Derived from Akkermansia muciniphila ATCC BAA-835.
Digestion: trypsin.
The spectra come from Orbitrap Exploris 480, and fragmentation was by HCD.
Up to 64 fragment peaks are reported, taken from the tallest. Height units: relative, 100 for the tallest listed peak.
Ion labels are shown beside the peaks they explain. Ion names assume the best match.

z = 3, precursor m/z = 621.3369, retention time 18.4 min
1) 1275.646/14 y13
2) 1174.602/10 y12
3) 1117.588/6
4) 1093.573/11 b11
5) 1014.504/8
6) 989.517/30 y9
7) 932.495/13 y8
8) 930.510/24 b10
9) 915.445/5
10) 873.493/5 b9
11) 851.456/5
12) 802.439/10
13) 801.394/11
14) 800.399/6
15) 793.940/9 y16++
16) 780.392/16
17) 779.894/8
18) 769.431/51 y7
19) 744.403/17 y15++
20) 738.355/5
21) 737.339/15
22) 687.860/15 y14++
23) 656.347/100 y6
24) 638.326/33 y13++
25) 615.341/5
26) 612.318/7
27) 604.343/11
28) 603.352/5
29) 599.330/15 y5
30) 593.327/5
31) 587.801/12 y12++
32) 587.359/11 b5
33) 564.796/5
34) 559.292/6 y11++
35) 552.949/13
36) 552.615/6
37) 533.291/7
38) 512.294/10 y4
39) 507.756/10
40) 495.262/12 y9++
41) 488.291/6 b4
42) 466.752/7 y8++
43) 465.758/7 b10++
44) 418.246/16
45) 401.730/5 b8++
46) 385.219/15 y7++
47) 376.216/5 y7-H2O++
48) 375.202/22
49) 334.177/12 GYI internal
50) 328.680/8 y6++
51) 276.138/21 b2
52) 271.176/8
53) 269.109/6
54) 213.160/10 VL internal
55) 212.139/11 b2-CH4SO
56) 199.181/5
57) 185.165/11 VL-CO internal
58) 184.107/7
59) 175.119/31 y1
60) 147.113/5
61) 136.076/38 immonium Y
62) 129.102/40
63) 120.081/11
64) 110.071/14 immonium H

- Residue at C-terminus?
  R = arginine.

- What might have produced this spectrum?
  M(ox)KVLVTGGAGYIGSHTVR, probability 0.99